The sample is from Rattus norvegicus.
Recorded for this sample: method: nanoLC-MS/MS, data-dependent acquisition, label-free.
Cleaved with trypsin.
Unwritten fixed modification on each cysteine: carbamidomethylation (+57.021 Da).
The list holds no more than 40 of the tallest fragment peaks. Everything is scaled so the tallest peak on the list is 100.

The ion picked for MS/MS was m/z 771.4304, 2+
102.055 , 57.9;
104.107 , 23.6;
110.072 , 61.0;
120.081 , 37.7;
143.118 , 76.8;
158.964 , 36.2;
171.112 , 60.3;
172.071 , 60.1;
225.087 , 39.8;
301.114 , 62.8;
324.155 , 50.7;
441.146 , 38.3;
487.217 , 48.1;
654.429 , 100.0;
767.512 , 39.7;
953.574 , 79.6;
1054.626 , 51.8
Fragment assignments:
mz,ion
654.429,y6
767.512,y7 +I
953.574,y9 +GE
1054.626,y10 +T
171.112,b2 +GL
143.118,a2
102.055,immonium E
Likeliest peptide: GLESTTGEIPVVAIR, 0.90
Formula: C67H116N18O23 | Calculated mass: 1540.8461 Da | Bonds covered: 5 of 14 | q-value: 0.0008 | From protein: Protein disulfide-isomerase A3 (Pdia3, P11598) | Observed mass: 1540.846 Da | Stretches of unproven order: G1-L2, E3-T5, G7-E8, P10-R15